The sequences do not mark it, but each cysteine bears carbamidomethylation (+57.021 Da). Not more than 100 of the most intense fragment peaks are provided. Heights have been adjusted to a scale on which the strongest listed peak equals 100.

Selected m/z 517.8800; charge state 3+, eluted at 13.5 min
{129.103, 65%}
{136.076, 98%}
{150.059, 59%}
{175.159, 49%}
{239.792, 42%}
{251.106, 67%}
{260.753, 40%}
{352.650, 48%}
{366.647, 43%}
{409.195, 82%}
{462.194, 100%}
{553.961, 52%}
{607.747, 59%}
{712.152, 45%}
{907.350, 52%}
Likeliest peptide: DRHYCGKCHSTM, 0.90
PTMs: only the fixed ones; Monoisotopic mass: 1550.6177 Da; Error: +0.3 ppm; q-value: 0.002; Peptide ends: one end was not made by the enzyme; Order taken from the database: D1-H3, Y4-C5, G6-H9
Peak annotations: 136.08 Imm-Y, 150.06 y1, 251.11 y2, 366.65 b5^2+, 409.20 b3, 607.75 b9^2+

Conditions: Sample organism: Trichoplusia ni. Recorded for this sample: strain: High Five cells; material: purified recombinant human UBR4/KCMF1/CALM1 complex with copurified insect proteins; extract: HisTrap affinity and size-exclusion purification. Enzyme: Asp-N. Instrument: Orbitrap Exploris 480, HCD.